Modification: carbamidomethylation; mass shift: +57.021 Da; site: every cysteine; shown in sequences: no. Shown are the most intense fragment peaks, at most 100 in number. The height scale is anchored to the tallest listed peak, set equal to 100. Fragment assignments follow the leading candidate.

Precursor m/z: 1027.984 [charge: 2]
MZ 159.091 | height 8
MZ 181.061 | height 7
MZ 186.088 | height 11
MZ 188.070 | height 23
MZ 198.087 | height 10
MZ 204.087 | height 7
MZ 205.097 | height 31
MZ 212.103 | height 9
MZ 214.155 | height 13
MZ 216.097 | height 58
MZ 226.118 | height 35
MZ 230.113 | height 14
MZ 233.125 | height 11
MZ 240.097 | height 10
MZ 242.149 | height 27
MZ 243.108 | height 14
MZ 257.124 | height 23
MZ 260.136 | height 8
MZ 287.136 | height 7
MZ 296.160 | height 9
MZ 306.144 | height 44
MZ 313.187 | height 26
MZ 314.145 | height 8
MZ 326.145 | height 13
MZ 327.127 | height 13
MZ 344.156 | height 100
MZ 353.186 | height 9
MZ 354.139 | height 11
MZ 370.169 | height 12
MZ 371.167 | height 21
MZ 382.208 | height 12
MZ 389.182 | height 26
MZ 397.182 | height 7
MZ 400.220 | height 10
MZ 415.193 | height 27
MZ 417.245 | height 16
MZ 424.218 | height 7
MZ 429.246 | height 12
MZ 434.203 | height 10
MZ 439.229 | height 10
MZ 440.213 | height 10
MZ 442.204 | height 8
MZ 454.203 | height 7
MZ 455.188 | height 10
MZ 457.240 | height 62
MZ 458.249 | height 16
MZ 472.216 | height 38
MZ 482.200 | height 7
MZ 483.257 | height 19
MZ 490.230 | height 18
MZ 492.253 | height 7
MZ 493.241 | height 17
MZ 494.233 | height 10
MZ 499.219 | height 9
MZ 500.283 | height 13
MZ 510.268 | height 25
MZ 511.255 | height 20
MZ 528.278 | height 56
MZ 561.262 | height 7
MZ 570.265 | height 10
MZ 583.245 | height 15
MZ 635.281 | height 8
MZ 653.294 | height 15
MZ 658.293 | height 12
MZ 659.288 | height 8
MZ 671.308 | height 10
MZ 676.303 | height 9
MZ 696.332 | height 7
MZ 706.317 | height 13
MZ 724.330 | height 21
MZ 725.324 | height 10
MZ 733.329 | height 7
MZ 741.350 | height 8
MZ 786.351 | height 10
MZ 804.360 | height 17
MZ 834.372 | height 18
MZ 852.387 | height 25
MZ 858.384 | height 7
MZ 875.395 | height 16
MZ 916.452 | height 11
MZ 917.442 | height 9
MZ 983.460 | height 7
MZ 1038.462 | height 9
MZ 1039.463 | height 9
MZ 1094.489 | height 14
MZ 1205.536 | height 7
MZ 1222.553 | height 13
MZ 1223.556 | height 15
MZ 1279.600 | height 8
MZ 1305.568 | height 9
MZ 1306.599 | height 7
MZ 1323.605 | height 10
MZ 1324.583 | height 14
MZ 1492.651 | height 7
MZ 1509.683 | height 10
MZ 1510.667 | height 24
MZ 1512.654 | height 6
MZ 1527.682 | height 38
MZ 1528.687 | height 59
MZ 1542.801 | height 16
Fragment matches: Imm-W = 159.091, b2-H2O = 198.087, y1 = 205.097, b2 = 216.097, int QGG = 243.108, int AQG = 257.124, y2 = 306.144, int QLA = 313.187, int GQQ = 314.145, b3-H2O = 326.145, b3-NH3 = 327.127, b3 = 344.156, int QGGQ = 371.167, int PQY = 389.182, int GQQT = 415.193, a4 = 429.246, y3 = 434.203, b4-H2O = 439.229, b4-NH3 = 440.213, b4 = 457.240, int PQYT = 490.230, int YTYA = 499.219, a5 = 500.283, b5-H2O = 510.268, b5-NH3 = 511.255, b5 = 528.278, int PQYTY = 653.294, y6-H2O = 658.293, y6 = 676.303, int PQYTYA = 724.330, y7-H2O = 786.351, y7 = 804.360, y8 = 875.395, b8 = 916.452, y9 = 1038.462, y9 isotope = 1039.463, y13-H2O = 1509.683, y13-NH3 = 1510.667, y13 = 1527.682, y13 isotope = 1528.687
Peptide matches: {"SQQLAPQYTYAQGGQQTW": 0.99}
Mods: none
Molecular formula: C91H131N25O30
Intensity explained: 57%
Bonds covered: 12 of 17
Protein: Filamin-A (FLNA, P21333)
Taxon: Homo sapiens

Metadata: Species of origin: Homo sapiens. Recorded for this sample: strain: HCA2-hTert; material: primary fibroblasts; genotype: ATG5 knockout; treatment: heavy SILAC labeling (13C6 Arg, 13C6 Lys); time: 4 days of labeling; medium: SILAC MEM with 15% dialyzed FBS; setting: confluent quiescent culture; fraction: 4. Fragmented by HCD.